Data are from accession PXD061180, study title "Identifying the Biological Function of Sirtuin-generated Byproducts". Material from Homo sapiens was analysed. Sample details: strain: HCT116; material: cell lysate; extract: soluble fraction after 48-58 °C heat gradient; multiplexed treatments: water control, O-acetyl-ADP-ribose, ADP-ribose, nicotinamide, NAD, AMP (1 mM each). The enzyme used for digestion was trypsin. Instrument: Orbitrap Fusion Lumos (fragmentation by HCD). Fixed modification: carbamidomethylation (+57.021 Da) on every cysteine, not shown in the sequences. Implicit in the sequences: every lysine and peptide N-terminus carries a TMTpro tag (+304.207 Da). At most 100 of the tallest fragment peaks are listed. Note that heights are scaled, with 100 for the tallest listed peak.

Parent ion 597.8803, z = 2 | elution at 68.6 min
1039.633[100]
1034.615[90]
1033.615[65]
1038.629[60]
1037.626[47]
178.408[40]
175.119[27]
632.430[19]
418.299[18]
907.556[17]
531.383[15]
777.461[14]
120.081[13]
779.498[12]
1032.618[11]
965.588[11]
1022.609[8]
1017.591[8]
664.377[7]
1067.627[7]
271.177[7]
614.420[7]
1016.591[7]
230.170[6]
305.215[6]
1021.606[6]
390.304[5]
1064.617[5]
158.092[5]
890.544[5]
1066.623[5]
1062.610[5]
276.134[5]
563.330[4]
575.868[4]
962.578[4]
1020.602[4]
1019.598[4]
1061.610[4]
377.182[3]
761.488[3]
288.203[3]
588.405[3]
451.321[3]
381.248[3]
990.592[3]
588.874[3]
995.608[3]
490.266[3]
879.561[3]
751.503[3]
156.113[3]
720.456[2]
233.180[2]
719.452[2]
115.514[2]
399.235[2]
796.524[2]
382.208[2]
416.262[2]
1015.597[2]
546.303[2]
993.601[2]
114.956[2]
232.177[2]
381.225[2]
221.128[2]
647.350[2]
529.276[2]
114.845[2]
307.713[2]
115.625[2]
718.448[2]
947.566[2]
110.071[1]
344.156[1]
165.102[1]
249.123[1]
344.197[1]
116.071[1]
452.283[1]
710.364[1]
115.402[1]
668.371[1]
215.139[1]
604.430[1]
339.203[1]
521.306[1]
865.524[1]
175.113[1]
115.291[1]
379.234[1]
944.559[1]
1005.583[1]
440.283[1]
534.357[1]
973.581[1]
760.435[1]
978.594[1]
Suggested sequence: LITFQLR
Chance of being right: 0.99
Next best: none found
Molecular formula: C50[13C]7H96N12[15N]2O13; Calculated mass: 1193.7457 Da; Mass error: +0.3 ppm; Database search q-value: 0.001; Protein: E3 ubiquitin-protein ligase TRIM33 (TRIM33, Q9UPN9); Position in protein: 434-440; Taxon: Homo sapiens; Measured neutral mass: 1193.746 Da
Marked peaks: 120.08: imm(F), 158.09: y1-17, 175.12: y1, 271.18: y2-17, 288.20: y2, 305.22: whole tag, 377.18: TFQ internal, 390.30: a1, 399.24: y3-17, 416.26: y3, 418.30: b1, 490.27: ITFQ internal, 531.38: b2, 546.30: y4-17, 563.33: y4, 588.87: precursor-18^2, 604.43: a3, 614.42: b3-18, 632.43: b3, 647.35: y5-17, 664.38: y5, 751.50: a4, 760.44: y6-17, 761.49: b4-18, 777.46: y6, 779.50: b4, 879.56: a5, 907.56: b5